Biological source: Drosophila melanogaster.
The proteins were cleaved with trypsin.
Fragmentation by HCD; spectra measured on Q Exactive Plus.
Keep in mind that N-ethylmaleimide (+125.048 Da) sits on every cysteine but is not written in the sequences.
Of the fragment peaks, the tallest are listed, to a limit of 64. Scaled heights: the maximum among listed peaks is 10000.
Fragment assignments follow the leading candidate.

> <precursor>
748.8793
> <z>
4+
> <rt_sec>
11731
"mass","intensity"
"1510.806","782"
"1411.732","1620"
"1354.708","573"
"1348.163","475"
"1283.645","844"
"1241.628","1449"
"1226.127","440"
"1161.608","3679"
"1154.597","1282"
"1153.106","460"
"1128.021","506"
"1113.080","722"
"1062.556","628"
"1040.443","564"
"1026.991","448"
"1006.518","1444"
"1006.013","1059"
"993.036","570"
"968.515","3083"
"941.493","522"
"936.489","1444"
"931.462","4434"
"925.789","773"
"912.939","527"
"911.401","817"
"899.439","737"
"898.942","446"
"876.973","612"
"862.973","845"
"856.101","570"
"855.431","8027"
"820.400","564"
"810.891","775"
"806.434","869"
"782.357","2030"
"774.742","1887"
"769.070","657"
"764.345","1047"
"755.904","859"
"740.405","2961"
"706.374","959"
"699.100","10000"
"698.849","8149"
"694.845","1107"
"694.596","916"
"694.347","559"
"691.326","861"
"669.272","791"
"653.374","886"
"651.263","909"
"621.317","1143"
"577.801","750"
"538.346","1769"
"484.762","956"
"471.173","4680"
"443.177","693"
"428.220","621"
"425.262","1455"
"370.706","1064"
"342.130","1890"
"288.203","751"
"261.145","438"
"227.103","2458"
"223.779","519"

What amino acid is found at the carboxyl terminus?
Arginine (R).

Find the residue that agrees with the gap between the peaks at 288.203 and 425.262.
The residue mass of histidine (H) is 137.059, which matches the gap of 137.059.

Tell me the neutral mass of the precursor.
The m/z less the proton mass (1.00728), all multiplied by 4, is 2991.488 Da.

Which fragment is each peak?
288.203 [y2 +LR], 425.262 [y3 +H], 538.346 [y4 +L], 653.374 [y5 +D], 740.405 [y6 +S], 370.706 [y6(2+)], 855.431 [y7 +D], 428.220 [y7(2+)], 968.515 [y8 +L], 484.762 [y8(2+)], 1154.597 [y9 +W], 577.801 [y9(2+)], 1241.628 [y10 +S], 621.317 [y10(2+)], 1354.708 [y11 +L], 1411.732 [y12 +G], 706.374 [y12(2+)], 1510.806 [y13 +V], 755.904 [y13(2+)], 876.973 [y15(2+) +NK], 941.493 [y16(2+) +E], 1006.013 [y17(2+) +E], 1062.556 [y18(2+) +I], 1113.080 [y19(2+) +T], 1161.608 [y20(2+) +P], 774.742 [y20(3+)], 1226.127 [y21(2+) +E], 1283.645 [y22(2+) +D], 856.101 [y22(3+)], 1348.163 [y23(2+) +E], 931.462 [y24(3+) +P], 698.849 [y24(4+)], 810.891 [b15-H2O(2+)], 227.103 [int PE], 342.130 [int PED], 443.177 [int DEPT], 471.173 [int PEDE], 669.272 [int PEDEPT], 699.100 [y24(4+) iso1], 1006.518 [y17(2+) iso1]

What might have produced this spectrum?
TVPEDEPTIEENKVGLSWLDSDLHLR (confidence 0.99)